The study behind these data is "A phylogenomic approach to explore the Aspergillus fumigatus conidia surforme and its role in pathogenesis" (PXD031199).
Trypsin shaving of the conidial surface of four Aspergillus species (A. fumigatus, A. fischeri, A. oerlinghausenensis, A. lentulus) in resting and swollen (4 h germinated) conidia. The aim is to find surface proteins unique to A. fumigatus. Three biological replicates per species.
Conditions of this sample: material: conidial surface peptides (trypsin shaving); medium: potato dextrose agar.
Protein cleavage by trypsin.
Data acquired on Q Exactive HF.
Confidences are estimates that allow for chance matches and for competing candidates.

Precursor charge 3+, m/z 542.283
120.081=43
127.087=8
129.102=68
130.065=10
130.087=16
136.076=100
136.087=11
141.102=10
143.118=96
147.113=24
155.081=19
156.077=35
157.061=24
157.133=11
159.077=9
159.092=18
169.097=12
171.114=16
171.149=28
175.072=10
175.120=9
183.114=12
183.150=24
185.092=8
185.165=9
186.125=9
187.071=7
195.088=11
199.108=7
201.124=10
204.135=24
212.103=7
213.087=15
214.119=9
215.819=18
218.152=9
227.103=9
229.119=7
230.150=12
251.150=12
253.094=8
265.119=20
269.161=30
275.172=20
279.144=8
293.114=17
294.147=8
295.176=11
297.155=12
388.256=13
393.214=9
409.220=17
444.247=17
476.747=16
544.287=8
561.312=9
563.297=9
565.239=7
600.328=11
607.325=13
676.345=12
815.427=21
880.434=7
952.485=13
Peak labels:
129.10  y1-H2O+
130.09  y1-NH3+
136.08  imm Y
143.12  a2+
147.11  y1+
171.11  b2+
186.13  y2-H2O+
204.14  y2+
275.17  y3+
388.26  y4+
476.75  y10++
563.30  int(PIHGSA)
815.43  y9+
952.49  y10+
What it could be:
* GIYEPIHGSAPDIAGK | secure, 99%
Chemical formula: C73H113N19O23 | Calculated mass: 1623.8257 Da | Share of listed intensity explained: 40% | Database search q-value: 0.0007